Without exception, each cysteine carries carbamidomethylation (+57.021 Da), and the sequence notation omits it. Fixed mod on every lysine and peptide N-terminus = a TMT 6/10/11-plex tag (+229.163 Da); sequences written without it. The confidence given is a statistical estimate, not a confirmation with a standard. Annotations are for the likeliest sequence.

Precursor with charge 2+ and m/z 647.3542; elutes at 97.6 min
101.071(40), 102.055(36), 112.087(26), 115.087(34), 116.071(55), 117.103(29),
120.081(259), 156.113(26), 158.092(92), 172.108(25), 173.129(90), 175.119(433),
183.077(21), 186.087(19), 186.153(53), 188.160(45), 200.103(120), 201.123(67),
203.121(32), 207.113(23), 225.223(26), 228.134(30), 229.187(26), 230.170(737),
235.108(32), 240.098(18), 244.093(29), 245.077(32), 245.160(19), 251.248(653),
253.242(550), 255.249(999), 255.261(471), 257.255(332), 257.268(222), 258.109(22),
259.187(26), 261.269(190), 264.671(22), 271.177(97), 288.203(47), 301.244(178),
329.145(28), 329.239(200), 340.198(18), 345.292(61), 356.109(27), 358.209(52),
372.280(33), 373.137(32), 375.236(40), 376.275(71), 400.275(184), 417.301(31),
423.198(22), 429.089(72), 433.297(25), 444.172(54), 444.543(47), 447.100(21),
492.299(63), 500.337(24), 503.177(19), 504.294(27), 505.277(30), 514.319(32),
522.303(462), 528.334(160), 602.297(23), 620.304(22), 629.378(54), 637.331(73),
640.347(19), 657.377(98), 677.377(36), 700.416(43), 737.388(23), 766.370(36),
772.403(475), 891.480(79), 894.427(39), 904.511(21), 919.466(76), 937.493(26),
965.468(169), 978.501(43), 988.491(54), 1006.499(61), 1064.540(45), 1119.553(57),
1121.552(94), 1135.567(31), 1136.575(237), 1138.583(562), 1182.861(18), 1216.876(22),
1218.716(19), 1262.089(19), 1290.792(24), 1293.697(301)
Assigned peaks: 175.119 -> y1 +R, 288.203 -> y2 +L, 375.236 -> y3 +S, 522.303 -> y4 +F, 637.331 -> y5 +D, 766.370 -> y6 +E, 894.427 -> y7 +Q, 965.468 -> y8 +A, 329.239 -> b1 +V, 400.275 -> b2 +A, 528.334 -> b3 +Q, 657.377 -> b4 +E, 772.403 -> b5 +D, 919.466 -> b6 +F, 1006.499 -> b7 +S, 158.092 -> y1-NH3, 271.177 -> y2-NH3, 358.209 -> y3-NH3, 504.294 -> y4-H2O, 505.277 -> y4-NH3, 620.304 -> y5-NH3, 640.347 -> b4-NH3, 988.491 -> b7-H2O, 301.244 -> a1, 372.280 -> a2, 500.337 -> a3, 629.378 -> a4, 891.480 -> a6, 1293.697 -> p, 329.145 -> internal AQE, 373.137 -> internal QED, 444.172 -> internal AQED, 101.071 -> imm Q, 102.055 -> imm E, 112.087 -> imm R-NH3, 120.081 -> imm F, 230.170 -> cleaved tag
Peptide candidates: {"VAQEDFSLR": 0.99}
PTMs: only the fixed ones
Molecular formula: C54[13C]4H93N14[15N]O18
Theoretical neutral mass: 1292.6928 Da
Precursor mass error: +0.8 ppm
Observed mass: 1292.694 Da
Residues the ladder does not order: none

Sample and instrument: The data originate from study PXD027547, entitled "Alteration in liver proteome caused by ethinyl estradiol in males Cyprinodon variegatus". Sample organism: Cyprinodon variegatus. Sample details: run type: fraction series; material: liver; sex: male; TMT mix: 5 ethinyl estradiol 100 ng/L pools and 5 solvent control (DMSO) pools; time: 7 days exposure. The protease used was trypsin. The mass spectrometer used for acquisition was LTQ Orbitrap Elite.